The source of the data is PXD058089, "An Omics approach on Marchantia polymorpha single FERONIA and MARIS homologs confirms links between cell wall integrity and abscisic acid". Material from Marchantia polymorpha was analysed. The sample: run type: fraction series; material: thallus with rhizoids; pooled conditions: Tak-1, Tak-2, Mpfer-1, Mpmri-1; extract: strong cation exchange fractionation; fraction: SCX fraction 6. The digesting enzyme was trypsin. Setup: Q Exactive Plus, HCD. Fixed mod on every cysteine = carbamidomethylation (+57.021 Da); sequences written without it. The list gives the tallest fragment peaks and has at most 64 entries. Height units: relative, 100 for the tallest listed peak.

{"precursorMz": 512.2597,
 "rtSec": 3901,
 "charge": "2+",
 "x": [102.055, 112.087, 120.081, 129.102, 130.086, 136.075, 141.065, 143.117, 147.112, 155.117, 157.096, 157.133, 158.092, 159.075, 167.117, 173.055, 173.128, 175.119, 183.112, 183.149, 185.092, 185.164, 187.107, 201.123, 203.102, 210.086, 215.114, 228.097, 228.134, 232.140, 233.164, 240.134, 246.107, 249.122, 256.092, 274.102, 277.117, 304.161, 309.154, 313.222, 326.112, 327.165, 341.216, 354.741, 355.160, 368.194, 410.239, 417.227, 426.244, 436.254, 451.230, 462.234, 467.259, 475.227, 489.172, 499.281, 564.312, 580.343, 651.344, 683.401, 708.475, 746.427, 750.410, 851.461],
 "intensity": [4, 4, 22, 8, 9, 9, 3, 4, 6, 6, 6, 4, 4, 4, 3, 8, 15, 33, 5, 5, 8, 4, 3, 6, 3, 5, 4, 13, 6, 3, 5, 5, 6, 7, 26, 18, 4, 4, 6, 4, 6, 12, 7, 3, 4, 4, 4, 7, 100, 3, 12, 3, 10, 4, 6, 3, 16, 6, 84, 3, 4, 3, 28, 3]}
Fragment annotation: 651.344 y5; 175.119 y1; 750.410 y6; 256.092 b3-H2O; 120.081 immonium F; 274.102 b3; 564.312 y4; 173.128 internal-TV-CO; 451.230 y3; 173.055 b2; 249.122 internal-FE-CO; 417.227 y7-H2O²⁺; 246.107 a3; 201.123 internal-TV; 183.112 internal-TV-H2O; 112.087 immonium R-NH3; 102.055 immonium E; 355.160 b4-H2O; 277.117 internal-FE; 304.161 y2; 158.092 y1-NH3; 159.075 internal-GT; 141.065 internal-GT-H2O; 851.461 y7; 187.107 internal-VS
Sequence: DGTVSLFER - 99%
Calculated monoisotopic mass: 1022.5033 Da; Error: +1.5 ppm; Share of listed intensity explained: 52%; Order not shown by the fragments: D1-G2